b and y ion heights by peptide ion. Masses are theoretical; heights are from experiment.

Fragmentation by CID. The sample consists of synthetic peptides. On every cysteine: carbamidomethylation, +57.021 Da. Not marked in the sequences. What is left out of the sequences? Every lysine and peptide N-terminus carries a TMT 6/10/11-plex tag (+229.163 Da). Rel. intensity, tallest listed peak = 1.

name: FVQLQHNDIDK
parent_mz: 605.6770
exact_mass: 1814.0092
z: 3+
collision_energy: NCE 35
peak_list:
  302.697: 0.03  # y3^2
  376.276: 0.76  # y1
  377.239: 0.18  # b1
  476.307: 0.23  # b2
  485.761: 0.63  # y6^2
  491.303: 1.00  # y2
  548.809: 0.61  # b7^2
  549.791: 0.37  # y7^2
  604.387: 0.02  # y3
  662.864: 0.46  # b9^2
  717.450: 0.27  # b4
  719.414: 0.61  # y4
  720.378: 0.66  # b10^2
  833.457: 0.62  # y5
  845.508: 0.90  # b5
  970.516: 0.12  # y6
  982.567: 0.04  # b6

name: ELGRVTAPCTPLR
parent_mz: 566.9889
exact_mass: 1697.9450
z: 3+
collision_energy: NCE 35
peak_list:
  175.119: 0.18  # y1
  288.203: 0.12  # y2
  323.671: 0.02  # y5^2
  343.213: 0.26  # b4^2
  359.213: 0.18  # b1
  372.197: 0.20  # y6^2
  385.256: 0.11  # y3
  392.748: 0.05  # b5^2
  407.716: 0.09  # y7^2
  443.271: 0.07  # b6^2
  458.239: 0.04  # y8^2
  472.297: 0.09  # b2
  478.790: 0.31  # b7^2
  486.303: 0.15  # y4
  507.774: 0.05  # y9^2
  527.316: 0.07  # b8^2
  529.318: 0.13  # b3
  585.824: 0.04  # y10^2
  607.332: 0.28  # b9^2
  614.335: 0.06  # y11^2
  646.334: 0.09  # y5
  657.856: 0.72  # b10^2
  670.877: 0.47  # y12^2
  685.419: 0.08  # b4
  706.382: 0.21  # b11^2
  743.387: 0.64  # y6
  762.924: 1.00  # b12^2
  784.488: 0.01  # b5
  814.424: 0.31  # y7
  885.536: 0.02  # b6
  915.472: 0.12  # y8
  956.573: 0.05  # b7
  1014.540: 0.15  # y9

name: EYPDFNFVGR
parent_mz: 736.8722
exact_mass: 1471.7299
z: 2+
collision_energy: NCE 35
peak_list:
  331.209: 0.26  # y3
  359.213: 0.76  # b1
  478.277: 0.12  # y4
  522.276: 1.00  # b2
  592.320: 0.06  # y5
  619.329: 0.09  # b3
  739.389: 0.12  # y6
  854.416: 0.06  # y7
  881.424: 0.09  # b5
  951.468: 0.74  # y8
  995.467: 0.26  # b6
  1114.532: 0.50  # y9
  1142.536: 0.18  # b7
  1241.604: 0.09  # b8
  1298.625: 0.18  # b9

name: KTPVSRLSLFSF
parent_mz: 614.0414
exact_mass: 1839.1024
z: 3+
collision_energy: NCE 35
peak_list:
  253.118: 0.18  # y2
  294.218: 0.15  # b1^2
  344.742: 0.27  # b2^2
  400.187: 0.04  # y3
  435.248: 0.01  # y7^2
  442.802: 0.19  # b4^2
  486.318: 0.05  # b5^2
  513.271: 0.02  # y4
  528.298: 0.01  # y9^2
  564.369: 0.80  # b6^2
  576.824: 0.04  # y10^2
  587.428: 0.11  # b1
  620.911: 0.04  # b7^2
  664.427: 0.25  # b8^2
  688.476: 0.05  # b2
  713.387: 0.20  # y6
  720.969: 0.58  # b9^2
  785.529: 0.11  # b3
  794.503: 1.00  # b10^2
  838.019: 0.46  # b11^2
  869.488: 0.02  # y7
  884.597: 0.01  # b4
  956.520: 0.06  # y8
  1055.588: 0.01  # y9
  1152.641: 0.20  # y10
  1253.689: 0.07  # y11